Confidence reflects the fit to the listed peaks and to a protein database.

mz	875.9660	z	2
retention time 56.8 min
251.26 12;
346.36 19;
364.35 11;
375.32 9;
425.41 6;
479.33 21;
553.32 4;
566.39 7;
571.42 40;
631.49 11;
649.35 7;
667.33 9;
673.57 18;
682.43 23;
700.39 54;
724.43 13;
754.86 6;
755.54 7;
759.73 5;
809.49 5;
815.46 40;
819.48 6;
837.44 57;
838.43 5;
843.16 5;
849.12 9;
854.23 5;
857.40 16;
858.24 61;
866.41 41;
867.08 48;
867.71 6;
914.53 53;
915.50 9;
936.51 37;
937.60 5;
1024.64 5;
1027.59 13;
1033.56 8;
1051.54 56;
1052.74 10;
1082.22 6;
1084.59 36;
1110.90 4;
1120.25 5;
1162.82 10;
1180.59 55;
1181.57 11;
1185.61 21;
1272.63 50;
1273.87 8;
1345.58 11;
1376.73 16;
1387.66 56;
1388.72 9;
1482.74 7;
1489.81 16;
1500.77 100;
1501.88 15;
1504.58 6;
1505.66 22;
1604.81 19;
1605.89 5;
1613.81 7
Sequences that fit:
#1 HLIDSTGIVDEPVLDK	99%
Mods: none; Molecular formula: C77H127N19O27; Precursor mass error: +1.5 ppm; Matched intensity: 78%; Protein match: Uncharacterized protein (BatF92_15120, A0A0P0FN95); Species: Bacteroides thetaiotaomicron; Neutral mass: 1749.917 Da; Order not fixed by the main ion series: P12-V13
Marked peaks:
251.26 12 b2;
346.36 19 b3-H2O;
364.35 11 b3;
375.32 9 y3;
425.41 6 ?;
479.33 21 b4;
553.32 4 y5-H2O;
566.39 7 b5;
571.42 40 y5;
631.49 11 ?;
649.35 7 b6-H2O;
667.33 9 b6;
673.57 18 ?;
682.43 23 y6-H2O;
700.39 54 y6;
724.43 13 b7;
754.86 6 ?;
755.54 7 ?;
759.73 5 ?;
809.49 5 a8;
815.46 40 y7;
819.48 6 b8-H2O;
837.44 57 b8;
838.43 5 b8 isotope;
843.16 5 ?;
849.12 9 ?;
854.23 5 ?;
857.40 16 ?;
858.24 61 ?;
866.41 41 ?;
867.08 48 parent-H2O 2+;
867.71 6 ?;
914.53 53 y8;
915.50 9 y8 isotope;
936.51 37 b9;
937.60 5 b9 isotope;
1024.64 5 ?;
1027.59 13 y9;
1033.56 8 b10-H2O;
1051.54 56 b10;
1052.74 10 ?;
1082.22 6 ?;
1084.59 36 y10;
1110.90 4 ?;
1120.25 5 ?;
1162.82 10 ?;
1180.59 55 b11;
1181.57 11 b11 isotope;
1185.61 21 y11;
1272.63 50 y12;
1273.87 8 ?;
1345.58 11 ?;
1376.73 16 b13;
1387.66 56 y13;
1388.72 9 y13 isotope;
1482.74 7 y14-H2O;
1489.81 16 b14;
1500.77 100 y14;
1501.88 15 y14 isotope;
1504.58 6 ?;
1505.66 22 ?;
1604.81 19 b15;
1605.89 5 b15 isotope;
1613.81 7 y15

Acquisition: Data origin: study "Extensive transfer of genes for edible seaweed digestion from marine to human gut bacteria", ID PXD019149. This one is from Bacteroides thetaiotaomicron. Conditions of this sample: strain: 3731. Digestion enzyme: trypsin. Fragment spectra were generated by CID and measured on LTQ Orbitrap Classic. MS2 resolution: low (0.5 m/z tolerance).